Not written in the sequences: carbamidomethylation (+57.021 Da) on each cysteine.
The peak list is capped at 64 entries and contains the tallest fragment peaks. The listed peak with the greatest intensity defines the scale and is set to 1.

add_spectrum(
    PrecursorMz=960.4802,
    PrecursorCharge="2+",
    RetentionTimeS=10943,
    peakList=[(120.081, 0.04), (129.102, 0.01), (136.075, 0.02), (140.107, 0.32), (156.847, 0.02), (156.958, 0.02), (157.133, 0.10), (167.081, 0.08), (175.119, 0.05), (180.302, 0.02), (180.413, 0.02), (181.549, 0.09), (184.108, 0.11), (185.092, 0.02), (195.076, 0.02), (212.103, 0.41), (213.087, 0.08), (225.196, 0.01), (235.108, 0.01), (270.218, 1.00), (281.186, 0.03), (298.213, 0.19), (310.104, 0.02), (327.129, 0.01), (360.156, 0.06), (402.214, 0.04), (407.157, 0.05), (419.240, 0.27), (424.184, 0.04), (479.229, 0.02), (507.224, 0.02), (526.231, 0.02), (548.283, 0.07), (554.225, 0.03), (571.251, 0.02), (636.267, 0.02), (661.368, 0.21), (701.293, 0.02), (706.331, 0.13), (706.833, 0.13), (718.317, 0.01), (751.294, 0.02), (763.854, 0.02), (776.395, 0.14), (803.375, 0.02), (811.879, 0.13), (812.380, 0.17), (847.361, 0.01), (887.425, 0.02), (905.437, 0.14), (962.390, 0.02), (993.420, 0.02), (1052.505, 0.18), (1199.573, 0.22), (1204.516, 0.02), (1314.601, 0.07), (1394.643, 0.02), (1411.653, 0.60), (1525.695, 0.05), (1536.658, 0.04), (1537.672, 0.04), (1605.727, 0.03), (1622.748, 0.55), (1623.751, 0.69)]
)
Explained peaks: {"175.119": "y1 +R", "419.240": "y3 +PF", "548.283": "y4 +E", "661.368": "y5 +L", "776.395": "y6 +D", "905.437": "y7 +E", "1052.505": "y8 +F", "1199.573": "y9 +F", "1314.601": "y10 +D", "1411.653": "y11 +P", "706.331": "y11^2+", "1525.695": "y12 +N", "1622.748": "y13 +P", "811.879": "y13^2+", "298.213": "b2 +K(+56.03)I", "402.214": "y3-17", "887.425": "y7-18", "1605.727": "y13-17", "281.186": "b2-17", "157.133": "a1", "270.218": "a2", "184.108": "int PN-28", "185.092": "int PD-28", "212.103": "int PN", "213.087": "int PD", "327.129": "int NPD", "360.156": "int PDF", "424.184": "int FFE", "507.224": "int PDFF", "571.251": "int PNPDF", "636.267": "int PDFFE", "718.317": "int PNPDFF", "751.294": "int PDFFED", "120.081": "imm F", "706.833": "y11^2+ isotope", "812.380": "y13^2+ isotope", "1623.751": "y13 isotope"}
Best match: K(+56.03)IPNPDFFEDLEPFR, probability 90%
Formula: C91H130N20O26 | Mass error: -0.3 ppm | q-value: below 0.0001 | Protein: Calnexin (CANX, P27824) | Measured neutral mass: 1918.946 Da

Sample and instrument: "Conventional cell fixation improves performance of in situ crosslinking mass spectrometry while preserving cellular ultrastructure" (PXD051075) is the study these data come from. The study's record names Escherichia coli and Homo sapiens. Conditions of this sample: strain: A549; material: cells; treatment: 4% formaldehyde fixation; dose: 1 mM labeling reagent; time: 30 min labeling; medium: Ham's F-12K with 10% FBS. Digestion was done with trypsin. The fragmentation method was HCD, and the measurements were made on Orbitrap Eclipse.